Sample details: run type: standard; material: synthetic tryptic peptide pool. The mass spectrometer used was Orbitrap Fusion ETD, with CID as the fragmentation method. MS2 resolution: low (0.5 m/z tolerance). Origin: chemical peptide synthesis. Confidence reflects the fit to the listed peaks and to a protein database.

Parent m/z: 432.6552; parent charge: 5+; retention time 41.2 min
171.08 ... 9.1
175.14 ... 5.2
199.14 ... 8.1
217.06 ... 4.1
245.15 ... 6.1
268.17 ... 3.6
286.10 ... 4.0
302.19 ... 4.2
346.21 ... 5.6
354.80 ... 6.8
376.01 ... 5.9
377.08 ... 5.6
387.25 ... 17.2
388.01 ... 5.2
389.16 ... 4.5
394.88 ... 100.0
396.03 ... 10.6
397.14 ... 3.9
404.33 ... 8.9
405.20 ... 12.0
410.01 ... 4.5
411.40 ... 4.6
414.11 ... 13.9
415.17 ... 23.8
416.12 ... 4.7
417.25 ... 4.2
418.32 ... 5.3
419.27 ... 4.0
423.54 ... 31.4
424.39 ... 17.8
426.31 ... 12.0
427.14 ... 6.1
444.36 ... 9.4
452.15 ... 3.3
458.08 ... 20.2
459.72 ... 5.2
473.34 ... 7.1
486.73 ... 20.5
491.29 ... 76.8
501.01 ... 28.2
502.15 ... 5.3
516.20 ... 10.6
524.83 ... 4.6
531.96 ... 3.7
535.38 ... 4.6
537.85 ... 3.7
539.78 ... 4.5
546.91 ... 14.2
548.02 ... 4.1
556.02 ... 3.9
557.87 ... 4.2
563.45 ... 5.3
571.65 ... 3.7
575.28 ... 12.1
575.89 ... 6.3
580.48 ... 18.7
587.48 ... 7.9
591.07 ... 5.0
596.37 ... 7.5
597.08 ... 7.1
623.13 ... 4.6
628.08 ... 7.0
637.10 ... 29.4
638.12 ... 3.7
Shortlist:
- VVSSVVHPLLQLVPHLHER	0.99
Precursor error: +1.0 ppm; Matched intensity: 31%; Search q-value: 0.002; Precursor neutral mass: 2158.240 Da; Termini: one end was not made by the enzyme; Order taken from the database: S3-L10, P14-E18
Annotated peaks:
175.14 y1
394.88 y6 2+
501.01 y8 2+
199.14 b2
516.20 b10 2+
580.48 b11 2+
637.10 b12 2+
171.08 a2
444.36 y7 2+ or a5